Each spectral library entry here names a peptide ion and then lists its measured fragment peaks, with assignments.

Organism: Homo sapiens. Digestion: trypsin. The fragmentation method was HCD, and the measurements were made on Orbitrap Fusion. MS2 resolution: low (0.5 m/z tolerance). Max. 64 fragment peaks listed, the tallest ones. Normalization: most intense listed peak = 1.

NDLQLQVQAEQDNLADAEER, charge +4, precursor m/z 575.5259
129.11; 0.38
130.11; 0.20
136.07; 0.94
147.09; 0.24
172.13; 0.21
173.13; 1.00
175.13; 0.33 = y1
183.15; 0.19
185.12; 0.66
187.16; 0.18
200.09; 0.25
201.07; 0.51
213.12; 0.22
230.11; 0.36 = b2
231.08; 0.25
242.17; 0.19
246.10; 0.20
249.19; 0.25
291.10; 0.19
304.15; 0.27 = y2
330.12; 0.25
341.14; 0.18
342.14; 0.18
343.20; 0.35 = b3
347.36; 0.22
355.48; 0.26
375.23; 0.19
413.31; 0.18
433.12; 0.19 = y3
455.17; 0.18
471.22; 0.36 = b4
497.35; 0.25
504.28; 0.59 = y4
512.18; 0.20
515.25; 0.18
522.20; 0.18
524.36; 0.19
525.41; 0.20
543.43; 0.24
546.21; 0.17
547.28; 0.34
552.35; 0.24
557.08; 0.18
558.15; 0.27
559.27; 0.27
567.37; 0.20
569.50; 0.21
572.18; 0.17
573.29; 0.17
584.24; 0.30 = b5
616.95; 0.18
619.30; 0.95 = y5
620.24; 0.39 = y5 13C
672.38; 0.36
681.32; 0.28
690.34; 0.89 = y6
691.31; 0.45 = y6 13C
692.27; 0.20
710.46; 0.50
711.36; 0.27
712.37; 0.28 = b6
735.96; 0.18
774.45; 0.20
803.45; 0.19 = y7
ID confidence: firm

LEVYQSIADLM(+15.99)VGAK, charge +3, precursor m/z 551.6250
129.15; 0.09 = y1-H2O
136.17; 0.27 = Y immonium
147.17; 0.13 = y1
173.18; 0.16
181.15; 0.09
198.15; 0.09
201.17; 0.13 = y2-NH3
215.23; 0.31 = a2
216.18; 0.10
229.22; 0.09
235.23; 0.12
243.14; 0.57 = b2
244.13; 0.08
251.14; 0.20
263.15; 0.09
275.20; 0.29 = y3
292.17; 0.19
300.24; 0.09
312.23; 0.13
317.11; 0.08 = b5++
317.83; 0.11
342.25; 0.40 = b3
343.29; 0.15
351.83; 0.24
360.39; 0.09
361.19; 0.19
374.30; 0.34 = y4
375.27; 0.12
376.19; 0.09
379.18; 0.10
391.23; 0.12
411.24; 0.18
429.29; 0.08
447.25; 0.12
457.30; 0.13
460.23; 0.10
477.30; 0.12 = a4
478.25; 0.08
505.31; 0.15 = b4
521.30; 0.27 = y5
522.34; 0.16
546.30; 0.08
570.40; 0.21
633.45; 0.11 = b5
634.42; 0.33 = y6
635.40; 0.12 = y6 13C
647.42; 0.09
685.42; 0.33
686.41; 0.16
702.40; 0.18 = b6-H2O
703.37; 0.12
709.42; 0.08 = b13-H2O++
720.35; 0.20 = b6
721.31; 0.10 = b6 13C
749.43; 0.49 = y7
750.38; 0.22 = y7 13C
756.46; 0.70
757.48; 0.33
758.49; 0.08
820.49; 1.00 = y8
821.49; 0.50 = y8 13C
822.48; 0.20
933.50; 0.08 = y9
1020.55; 0.09 = y10
ID confidence: firm